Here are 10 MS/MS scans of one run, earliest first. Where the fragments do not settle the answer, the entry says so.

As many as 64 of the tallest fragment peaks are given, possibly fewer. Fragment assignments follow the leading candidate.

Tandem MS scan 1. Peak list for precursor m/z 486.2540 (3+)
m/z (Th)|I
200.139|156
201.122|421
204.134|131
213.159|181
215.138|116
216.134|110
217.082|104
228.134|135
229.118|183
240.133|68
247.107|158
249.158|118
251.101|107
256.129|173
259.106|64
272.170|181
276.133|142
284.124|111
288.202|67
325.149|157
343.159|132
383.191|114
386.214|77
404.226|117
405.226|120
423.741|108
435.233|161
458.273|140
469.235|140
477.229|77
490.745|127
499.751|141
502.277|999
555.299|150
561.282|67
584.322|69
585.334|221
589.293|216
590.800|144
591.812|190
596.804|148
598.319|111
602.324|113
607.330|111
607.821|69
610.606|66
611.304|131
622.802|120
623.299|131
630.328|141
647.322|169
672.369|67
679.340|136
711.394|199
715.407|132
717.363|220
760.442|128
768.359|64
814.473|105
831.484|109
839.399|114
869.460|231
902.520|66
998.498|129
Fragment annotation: nothing assigned
Peptide call: none found

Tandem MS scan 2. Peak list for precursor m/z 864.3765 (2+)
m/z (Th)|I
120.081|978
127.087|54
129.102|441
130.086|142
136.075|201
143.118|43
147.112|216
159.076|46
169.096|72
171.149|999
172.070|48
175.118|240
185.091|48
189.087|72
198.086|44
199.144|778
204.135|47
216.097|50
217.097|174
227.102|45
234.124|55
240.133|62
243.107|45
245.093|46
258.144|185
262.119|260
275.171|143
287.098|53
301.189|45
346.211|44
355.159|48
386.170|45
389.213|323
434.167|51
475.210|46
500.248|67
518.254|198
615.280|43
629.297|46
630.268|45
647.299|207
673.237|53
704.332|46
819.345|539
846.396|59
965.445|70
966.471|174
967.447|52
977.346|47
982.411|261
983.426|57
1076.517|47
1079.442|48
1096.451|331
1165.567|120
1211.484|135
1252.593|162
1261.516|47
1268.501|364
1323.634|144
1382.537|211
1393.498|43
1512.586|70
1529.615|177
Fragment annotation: 171.149 (a2), 120.081 (immonium F), 199.144 (b2), 819.345 (y6), 129.102 (y1-H2O), 1268.501 (y10), 1096.451 (y8), 389.213 (y3), 982.411 (y7), 262.119 (internal-FN), 147.112 (y1), 1382.537 (y11), 647.299 (y5), 136.075 (immonium Y), 518.254 (y4), 258.144 (y2-NH3), 1529.615 (y12), 275.171 (y2), 130.086 (y1-NH3), 1211.484 (y9), 1512.586 (y12-NH3), 500.248 (b5-NH3), 234.124 (internal-FN-CO), 287.098 (internal-NGD), 434.167 (internal-FNGD), 172.070 (internal-NG), 243.107 (internal-NQ), 630.268 (y5-NH3), 346.211 (b3), 615.280 (b6-NH3)
Peptide call: VVFNGDNYD[Carbamidomethyl]EENQK [favoured]

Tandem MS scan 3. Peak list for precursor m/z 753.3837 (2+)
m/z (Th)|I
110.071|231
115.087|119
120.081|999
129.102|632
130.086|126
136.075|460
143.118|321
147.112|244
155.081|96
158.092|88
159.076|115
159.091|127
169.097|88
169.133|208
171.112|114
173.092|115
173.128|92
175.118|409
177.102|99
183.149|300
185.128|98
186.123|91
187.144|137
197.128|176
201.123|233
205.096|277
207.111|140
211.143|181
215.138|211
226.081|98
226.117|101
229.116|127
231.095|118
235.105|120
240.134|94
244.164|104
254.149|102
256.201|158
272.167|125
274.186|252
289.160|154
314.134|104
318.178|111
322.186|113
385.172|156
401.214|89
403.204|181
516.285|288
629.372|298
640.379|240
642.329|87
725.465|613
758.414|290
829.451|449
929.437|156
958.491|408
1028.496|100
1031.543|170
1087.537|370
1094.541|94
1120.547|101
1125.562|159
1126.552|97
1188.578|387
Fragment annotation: nothing assigned
Peptide call: no confident match

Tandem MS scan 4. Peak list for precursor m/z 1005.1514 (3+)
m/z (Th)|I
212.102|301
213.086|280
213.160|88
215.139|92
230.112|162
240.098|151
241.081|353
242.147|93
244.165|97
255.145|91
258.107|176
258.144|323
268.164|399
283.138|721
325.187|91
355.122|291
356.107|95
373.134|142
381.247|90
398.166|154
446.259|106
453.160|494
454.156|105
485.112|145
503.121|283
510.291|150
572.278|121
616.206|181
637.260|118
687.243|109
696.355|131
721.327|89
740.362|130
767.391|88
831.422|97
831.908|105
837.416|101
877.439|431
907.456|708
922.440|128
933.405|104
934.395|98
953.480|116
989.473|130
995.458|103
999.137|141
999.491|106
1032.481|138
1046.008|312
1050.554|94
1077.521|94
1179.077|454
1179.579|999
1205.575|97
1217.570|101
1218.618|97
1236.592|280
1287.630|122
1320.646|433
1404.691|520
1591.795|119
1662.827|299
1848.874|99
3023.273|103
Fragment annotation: 1179.579 (y21++ M+1), 283.138 (internal-PAN), 1404.691 (y12), 453.160 (b4-NH3), 1179.077 (y21++), 268.164 (internal-PGL), 241.081 (b2-NH3), 258.144 (y2-H2O), 355.122 (b3-H2O), 1236.592 (y10), 258.107 (b2), 230.112 (a2), 398.166 (internal-DPAN), 240.098 (b2-H2O), 510.291 (internal-PGLIE), 373.134 (b3), 740.362 (y6), 637.260 (b6-H2O), 446.259 (y4), 1217.570 (b12-H2O), 356.107 (b3-NH3), 381.247 (internal-PGLI)
Peptide call: QEDPANPGLIEADAWPARPQDMYGLEK at M+2 [probable]
Bonds covered: 7 of 26 | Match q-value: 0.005 | Source protein: NAD-dependent epimerase/dehydratase domain-containing protein (PTTT1_LOCUS29762, A0A8J9TFB8) | Protein positions: 138-164 | Order not fixed by the main ion series: Q1-E2, P4-N6, P7-W15, P16-A17, R18-D21, M22-Y23, G24-K27

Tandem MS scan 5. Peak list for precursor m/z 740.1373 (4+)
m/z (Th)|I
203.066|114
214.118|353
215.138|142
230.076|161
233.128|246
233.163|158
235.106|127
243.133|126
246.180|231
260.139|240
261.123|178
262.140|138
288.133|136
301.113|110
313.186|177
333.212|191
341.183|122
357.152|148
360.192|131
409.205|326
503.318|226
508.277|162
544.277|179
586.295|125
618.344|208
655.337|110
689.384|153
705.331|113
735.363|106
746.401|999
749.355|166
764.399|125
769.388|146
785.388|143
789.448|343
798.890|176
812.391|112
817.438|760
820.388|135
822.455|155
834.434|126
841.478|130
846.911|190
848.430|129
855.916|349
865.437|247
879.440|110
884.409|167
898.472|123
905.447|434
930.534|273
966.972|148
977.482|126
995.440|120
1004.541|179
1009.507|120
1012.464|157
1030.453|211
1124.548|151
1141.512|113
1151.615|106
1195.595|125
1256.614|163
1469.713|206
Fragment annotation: 746.401 (y8), 817.438 (y9), 214.118 (b2), 246.180 (y2), 503.318 (y5), 618.344 (y6), 333.212 (y3), 1004.541 (b10), 313.186 (b3), 1256.614 (b25++), 689.384 (y7), 215.138 (y4-NH3++), 977.482 (y19++), 834.434 (b8), 1195.595 (y23++), 301.113 (internal-GADG), 1151.615 (b11)
Peptide call: NVVGVVEHGLFC[Carbamidomethyl]GM[Carbamidomethyl]STAVIIAGADGISVK [favoured]

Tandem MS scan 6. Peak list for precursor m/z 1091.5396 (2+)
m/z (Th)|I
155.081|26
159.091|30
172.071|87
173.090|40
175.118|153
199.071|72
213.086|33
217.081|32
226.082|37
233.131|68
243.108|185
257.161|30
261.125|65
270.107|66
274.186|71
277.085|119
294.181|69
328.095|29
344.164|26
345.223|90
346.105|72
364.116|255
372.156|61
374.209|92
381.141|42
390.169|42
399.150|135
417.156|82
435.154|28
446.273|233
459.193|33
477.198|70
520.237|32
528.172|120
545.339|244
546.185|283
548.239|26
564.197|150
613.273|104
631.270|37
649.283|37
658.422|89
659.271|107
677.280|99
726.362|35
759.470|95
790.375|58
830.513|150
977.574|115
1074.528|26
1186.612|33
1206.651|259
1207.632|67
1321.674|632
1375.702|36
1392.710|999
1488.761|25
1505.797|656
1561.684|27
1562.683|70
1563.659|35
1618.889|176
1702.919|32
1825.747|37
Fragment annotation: 1392.710 (y13), 1505.797 (y14), 1321.674 (y12), 546.185 (b5-H2O), 1206.651 (y11), 364.116 (internal-AEM[Dioxidation]), 545.339 (y5), 1618.889 (y15), 175.118 (y1), 830.513 (y8), 564.197 (b5), 977.574 (y9), 659.271 (b6-H2O), 677.280 (b6), 759.470 (y7), 345.223 (y3), 658.422 (y6), 346.105 (internal-AEM[Dioxidation]-H2O), 274.186 (y2), 477.198 (internal-AEM[Dioxidation]I), 790.375 (b7), 173.090 (a2), 649.283 (a6), 257.161 (y2-NH3), 435.154 (internal-AAEM[Dioxidation]), 1488.761 (y14-NH3)
Peptide call: EAAEM[Dioxidation]ILADDNFATIISAVR [probable]
Bonds covered: 13 of 19 | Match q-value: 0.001 | Source protein: Cation-transporting P-type ATPase N-terminal domain-containing protein (PHATRDRAFT_23629, B7GCD8) | Protein positions: 706-725 | Order not fixed by the main ion series: E1-M5, D10-N11, I16-S17

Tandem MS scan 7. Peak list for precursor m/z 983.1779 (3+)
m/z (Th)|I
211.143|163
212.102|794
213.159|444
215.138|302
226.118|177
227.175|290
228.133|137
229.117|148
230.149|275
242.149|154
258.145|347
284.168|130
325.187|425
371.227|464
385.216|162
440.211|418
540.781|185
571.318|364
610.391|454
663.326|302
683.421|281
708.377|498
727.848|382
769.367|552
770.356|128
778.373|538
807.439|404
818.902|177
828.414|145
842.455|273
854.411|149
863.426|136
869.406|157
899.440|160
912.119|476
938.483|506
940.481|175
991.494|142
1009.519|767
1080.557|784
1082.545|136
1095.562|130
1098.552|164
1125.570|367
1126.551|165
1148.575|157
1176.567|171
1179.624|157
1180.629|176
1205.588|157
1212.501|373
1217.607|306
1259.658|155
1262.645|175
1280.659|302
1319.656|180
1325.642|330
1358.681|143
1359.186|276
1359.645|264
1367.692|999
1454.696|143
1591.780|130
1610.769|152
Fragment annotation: 1367.692 (y25++), 1080.557 (y10), 1009.519 (y9), 938.483 (y8), 708.377 (y6), 912.119 (y25+++), 213.159 (b2), 325.187 (internal-IPN), 440.211 (internal-PNLD), 807.439 (y7), 571.318 (y5), 1280.659 (y12), 1359.186 (y25-H2O++ M+1), 540.781 (y10++), 1180.629 (y11 M+1), 1262.645 (y12-H2O), 1098.552 (y20++), 385.216 (y3), 1205.588 (y22++), 1179.624 (y11), 242.149 (internal-VAA), 854.411 (y16-NH3++), 1358.681 (y25-H2O++), 991.494 (y9-H2O), 284.168 (y2), 1591.780 (y15-H2O)
Peptide call: VIPNLDVFRPADAEETVAAMVHSVTHK at M+1 [secure]
Bonds covered: 13 of 26 | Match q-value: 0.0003 | Source protein: Transketolase (PTTT1_LOCUS46362, A0A8J9SVE5) | Protein positions: 505-531 | Order not fixed by the main ion series: V1-I2, P3-L5, D6-V7, F8-E15, S23-V24, H26-K27

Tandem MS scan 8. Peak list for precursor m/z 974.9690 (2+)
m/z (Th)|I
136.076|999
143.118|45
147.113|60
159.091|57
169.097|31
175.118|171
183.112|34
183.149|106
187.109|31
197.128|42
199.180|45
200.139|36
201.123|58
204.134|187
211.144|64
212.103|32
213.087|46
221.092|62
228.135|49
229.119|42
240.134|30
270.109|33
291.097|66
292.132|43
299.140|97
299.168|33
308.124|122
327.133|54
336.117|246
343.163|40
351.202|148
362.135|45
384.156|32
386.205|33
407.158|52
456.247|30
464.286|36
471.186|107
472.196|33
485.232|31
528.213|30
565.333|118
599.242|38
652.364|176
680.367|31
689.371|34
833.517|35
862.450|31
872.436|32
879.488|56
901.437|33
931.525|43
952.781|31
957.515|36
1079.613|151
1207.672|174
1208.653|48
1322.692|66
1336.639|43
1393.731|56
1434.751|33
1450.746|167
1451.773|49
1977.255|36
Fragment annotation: 136.076 (immonium Y), 336.117 (b3), 204.134 (y2), 652.364 (y6), 1207.672 (y12), 1450.746 (y15), 1079.613 (y10), 351.202 (y3), 308.124 (a3), 565.333 (y5), 299.140 (internal-YY-CO), 1322.692 (y13), 221.092 (internal-GY), 147.113 (y1), 201.123 (internal-SL), 879.488 (y8), 1393.731 (y14), 327.133 (internal-YY), 407.158 (internal-YGAD), 228.135 (internal-LN), 200.139 (internal-LN-CO), 464.286 (y4), 183.112 (internal-SL-H2O), 386.205 (internal-ASLN), 384.156 (internal-GYY), 187.109 (y2-NH3)
Peptide call: N[Deamidated]GYYGADGASLNLSTLFGK [probable]
Bonds covered: 13 of 18 | Source protein: Rab GDP dissociation inhibitor (PTTT1_LOCUS21044, A0A8J9S678) | Protein positions: 40-58 | Order not fixed by the main ion series: N1-Y3, G8-A9, S10-L11, N12-L13

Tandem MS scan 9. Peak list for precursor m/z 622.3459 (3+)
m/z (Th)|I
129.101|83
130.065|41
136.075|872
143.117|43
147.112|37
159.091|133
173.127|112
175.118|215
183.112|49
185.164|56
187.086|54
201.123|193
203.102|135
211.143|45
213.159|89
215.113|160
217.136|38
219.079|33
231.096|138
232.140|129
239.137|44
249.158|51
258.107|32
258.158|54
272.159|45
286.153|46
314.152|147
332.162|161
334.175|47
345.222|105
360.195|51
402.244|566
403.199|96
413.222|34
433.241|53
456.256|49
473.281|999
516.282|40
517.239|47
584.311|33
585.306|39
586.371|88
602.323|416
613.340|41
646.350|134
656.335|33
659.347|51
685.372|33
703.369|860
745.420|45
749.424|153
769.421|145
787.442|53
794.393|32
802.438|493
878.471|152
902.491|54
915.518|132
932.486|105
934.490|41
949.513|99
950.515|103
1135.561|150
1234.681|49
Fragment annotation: nothing assigned
Peptide call: unidentified

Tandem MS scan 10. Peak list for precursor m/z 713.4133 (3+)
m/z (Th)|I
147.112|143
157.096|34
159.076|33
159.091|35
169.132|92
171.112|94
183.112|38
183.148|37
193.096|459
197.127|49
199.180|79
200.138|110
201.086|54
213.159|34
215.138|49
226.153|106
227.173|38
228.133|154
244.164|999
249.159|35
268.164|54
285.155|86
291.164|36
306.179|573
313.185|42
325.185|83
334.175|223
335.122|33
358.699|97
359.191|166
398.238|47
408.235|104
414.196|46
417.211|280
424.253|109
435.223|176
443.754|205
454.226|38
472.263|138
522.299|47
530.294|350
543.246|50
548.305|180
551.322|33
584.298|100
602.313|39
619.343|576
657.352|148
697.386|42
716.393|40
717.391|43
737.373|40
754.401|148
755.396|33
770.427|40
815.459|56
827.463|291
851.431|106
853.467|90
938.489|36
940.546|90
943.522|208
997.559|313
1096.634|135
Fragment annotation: 244.164 (y2), 619.343 (b5), 306.179 (a2), 193.096 (a1), 530.294 (b4-H2O), 997.559 (y10), 827.463 (y8), 417.211 (b3-H2O), 334.175 (b2), 943.522 (b9), 548.305 (b4), 435.223 (b3), 359.191 (y3), 228.133 (internal-LN), 657.352 (y6), 147.112 (y1), 1096.634 (y11), 200.138 (internal-LN-CO), 424.253 (internal-PVAGV), 226.153 (y2-H2O), 171.112 (internal-VA), 169.132 (internal-PV-CO), 940.546 (y9), 285.155 (internal-GLN), 325.185 (internal-PVAG), 815.459 (b7), 268.164 (internal-APV), 197.127 (internal-PV), 215.138 (internal-IT), 398.238 (internal-LGLN), 414.196 (internal-NLAD), 313.185 (internal-GVVG), 716.393 (b6), 770.427 (y7), 157.096 (internal-GV)
Peptide call: [Carbamidomethyl]-YITLAPVAGVVGLGLNLADPK [favoured]

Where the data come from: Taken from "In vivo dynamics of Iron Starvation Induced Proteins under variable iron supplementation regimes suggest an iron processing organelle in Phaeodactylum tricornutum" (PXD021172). The sample analysed here came from Phaeodactylum tricornutum. Recorded for this sample: material: cells. The proteins were cleaved with trypsin. Which instrument? Q Exactive Plus.